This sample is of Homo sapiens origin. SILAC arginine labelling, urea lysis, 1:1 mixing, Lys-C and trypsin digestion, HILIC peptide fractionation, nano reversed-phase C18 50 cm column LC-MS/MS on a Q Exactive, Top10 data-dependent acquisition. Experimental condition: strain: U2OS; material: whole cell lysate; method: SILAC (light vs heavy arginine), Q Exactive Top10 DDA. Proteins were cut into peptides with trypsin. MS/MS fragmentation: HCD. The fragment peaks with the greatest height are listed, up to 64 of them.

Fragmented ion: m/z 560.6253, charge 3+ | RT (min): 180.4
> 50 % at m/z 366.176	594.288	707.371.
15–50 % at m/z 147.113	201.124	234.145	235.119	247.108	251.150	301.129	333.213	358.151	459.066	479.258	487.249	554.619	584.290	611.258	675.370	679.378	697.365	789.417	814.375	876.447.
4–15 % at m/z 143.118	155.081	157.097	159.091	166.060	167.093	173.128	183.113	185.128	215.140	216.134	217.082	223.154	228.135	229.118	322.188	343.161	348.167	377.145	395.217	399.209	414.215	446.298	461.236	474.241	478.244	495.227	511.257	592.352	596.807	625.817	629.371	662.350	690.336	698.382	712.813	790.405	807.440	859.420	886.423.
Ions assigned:
m/z 147.113: y1
m/z 234.145: y2
m/z 333.213: y3
m/z 446.298: y4
m/z 675.370: y6
m/z 789.417: y7
m/z 876.447: y8
m/z 487.249: y9^2+
m/z 229.118: b2
m/z 366.176: b3
m/z 479.258: b4
m/z 594.288: b5
m/z 707.371: b6
m/z 216.134: y2-H2O
m/z 215.140: y4-NH3^2+
m/z 859.420: y8-NH3
m/z 478.244: y9-H2O^2+
m/z 348.167: b3-H2O
m/z 201.124: a2
m/z 679.378: a6
m/z 554.619: parent-H2O^3+
m/z 223.154: internal IH-CO
m/z 251.150: internal IH
m/z 343.161: internal NN(deam)L
Match: DIHLDLPSNNN(deam)LVSK (0.50) or DIHLDLPSNN(deam)NLVSK (0.45)
The peaks do not settle the modification site.
Protein match: Protein SON (SON, P18583)
Location: 1663-1677